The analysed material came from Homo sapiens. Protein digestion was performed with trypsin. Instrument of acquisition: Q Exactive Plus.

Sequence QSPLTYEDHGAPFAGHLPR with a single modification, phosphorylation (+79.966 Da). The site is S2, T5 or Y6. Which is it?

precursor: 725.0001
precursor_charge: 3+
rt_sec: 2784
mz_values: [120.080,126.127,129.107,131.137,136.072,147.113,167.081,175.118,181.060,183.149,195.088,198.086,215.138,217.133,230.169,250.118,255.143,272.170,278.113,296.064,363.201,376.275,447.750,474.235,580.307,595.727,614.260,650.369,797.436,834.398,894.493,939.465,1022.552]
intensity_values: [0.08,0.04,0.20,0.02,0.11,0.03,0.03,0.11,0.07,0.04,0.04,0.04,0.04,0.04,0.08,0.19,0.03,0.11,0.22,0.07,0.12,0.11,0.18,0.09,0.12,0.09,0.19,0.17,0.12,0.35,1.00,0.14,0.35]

The evidence from b2+ at 296.064, y15++ at 834.398 and y17++ at 939.465 fits S2 and not T5. The assignment to S2 agrees with b2+ at 296.064, y15++ at 834.398 and y17++ at 939.465, while the assignment to Y6 does not. The peptide is QS(ph)PLTYEDHGAPFAGHLPR, with the modification on S2.

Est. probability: 99%
Labelled peaks:
m/z 120.08: F immonium
m/z 175.12: y1+
m/z 195.09: int. HG
m/z 198.09: b2-H3PO4+
m/z 215.14: int. LT
m/z 255.14: y2-NH3+
m/z 272.17: y2+
m/z 296.06: b2+
m/z 447.75: y8++
m/z 580.31: y11++
m/z 595.73: b10-H2O++
m/z 650.37: y6+
m/z 797.44: y7+
m/z 834.40: y15++
m/z 894.49: y8+
m/z 939.47: y17++
m/z 1022.55: y10+